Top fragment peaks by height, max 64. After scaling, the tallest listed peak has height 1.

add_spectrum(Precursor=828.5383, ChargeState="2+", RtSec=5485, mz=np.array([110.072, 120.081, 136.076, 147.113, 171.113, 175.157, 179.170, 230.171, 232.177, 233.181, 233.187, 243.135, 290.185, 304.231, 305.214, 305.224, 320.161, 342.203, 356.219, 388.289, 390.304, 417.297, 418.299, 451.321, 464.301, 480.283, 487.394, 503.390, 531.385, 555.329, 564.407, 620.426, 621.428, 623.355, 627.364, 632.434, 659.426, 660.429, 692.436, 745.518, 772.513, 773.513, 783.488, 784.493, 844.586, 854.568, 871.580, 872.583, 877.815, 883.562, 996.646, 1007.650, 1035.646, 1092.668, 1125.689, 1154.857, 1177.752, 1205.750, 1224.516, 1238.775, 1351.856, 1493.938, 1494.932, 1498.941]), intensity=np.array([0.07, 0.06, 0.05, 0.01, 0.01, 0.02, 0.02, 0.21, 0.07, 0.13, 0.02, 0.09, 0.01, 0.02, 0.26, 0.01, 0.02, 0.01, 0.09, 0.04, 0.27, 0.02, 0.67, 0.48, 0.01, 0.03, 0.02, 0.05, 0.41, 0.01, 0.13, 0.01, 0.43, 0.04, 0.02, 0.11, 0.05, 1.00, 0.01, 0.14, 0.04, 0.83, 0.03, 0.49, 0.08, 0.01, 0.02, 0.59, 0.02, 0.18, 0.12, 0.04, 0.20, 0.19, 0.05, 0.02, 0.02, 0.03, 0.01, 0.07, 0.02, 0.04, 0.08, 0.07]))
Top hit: [TMTpro]-LLELVYGIK[TMTpro] (99%)
Formula: C67[13C]14H136N12[15N]4O19
Theoretical neutral mass: 1655.0519 Da
Precursor mass error: +6.1 ppm
Matched intensity: 85%
Bond coverage: 8 of 8
Residues the ladder does not order: none
Peak annotations: 451.321 y1 | 564.407 y2 | 621.428 y3 | 784.493 y4 | 883.562 y5 | 996.646 y6 | 1125.689 y7 | 1238.775 y8 | 418.299 b1 | 531.385 b2 | 660.429 b3 | 773.513 b4 | 872.583 b5 | 1035.646 b6 | 1092.668 b7 | 1205.750 b8 | 854.568 b5-H2O | 390.304 a1 | 503.390 a2 | 632.434 a3 | 745.518 a4 | 844.586 a5 | 1007.650 a6 | 1177.752 a8 | 171.113 internal GI | 243.135 internal LE | 320.161 internal VYG | 342.203 internal ELV | 356.219 internal LEL | 136.076 imm. Y | 305.214 tag ion

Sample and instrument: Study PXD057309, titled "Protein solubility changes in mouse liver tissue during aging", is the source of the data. Origin (species): Mus musculus. Recorded for this sample: run type: fraction series; material: liver; fraction: 22. Protein cleavage by trypsin. Acquired on Orbitrap Exploris 480 with HCD.